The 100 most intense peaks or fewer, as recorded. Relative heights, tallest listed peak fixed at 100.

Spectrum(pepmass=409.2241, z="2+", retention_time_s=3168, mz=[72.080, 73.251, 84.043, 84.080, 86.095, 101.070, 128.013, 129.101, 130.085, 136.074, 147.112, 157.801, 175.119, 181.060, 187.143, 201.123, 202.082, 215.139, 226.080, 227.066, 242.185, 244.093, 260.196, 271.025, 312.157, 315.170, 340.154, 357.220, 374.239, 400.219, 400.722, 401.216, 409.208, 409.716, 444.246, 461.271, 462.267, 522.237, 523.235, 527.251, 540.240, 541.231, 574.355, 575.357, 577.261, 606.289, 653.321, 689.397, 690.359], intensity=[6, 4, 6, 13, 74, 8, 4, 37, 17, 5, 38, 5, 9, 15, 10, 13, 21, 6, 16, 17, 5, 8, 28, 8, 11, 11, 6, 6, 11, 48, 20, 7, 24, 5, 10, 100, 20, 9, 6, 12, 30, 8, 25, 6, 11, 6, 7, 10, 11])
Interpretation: QDISNLK (confidence 99%)
Elemental formula: C34H60N10O13
Monoisotopic mass: 816.4341 Da
Intensity explained: 70%
Cleavages seen: 5 of 6
Stretches of unproven order: Q1-D2
Annotation: y1 = 147.112, y2 = 260.196, y3 = 374.239, y4 = 461.271, y5 = 574.355, b2 = 244.093, y1-18 = 129.101, y1-17 = 130.085, y2-18 = 242.185, y4-17 = 444.246, b2-18 = 226.080, b2-17 = 227.066, b5-18 = 540.240, b6-18 = 653.321, a1 = 101.070, precursor-18^2 = 400.219, int. IS = 201.123, int. SN = 202.082, immonium Q-17 = 84.043, immonium K-17 = 84.080, immonium L/I = 86.095, precursor-18^2 iso1 = 400.722, y5 iso1 = 575.357

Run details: Sample details: organism: Saccharomyces cerevisiae. Proteins were subjected to digestion with trypsin. The spectra were recorded with HCD fragmentation.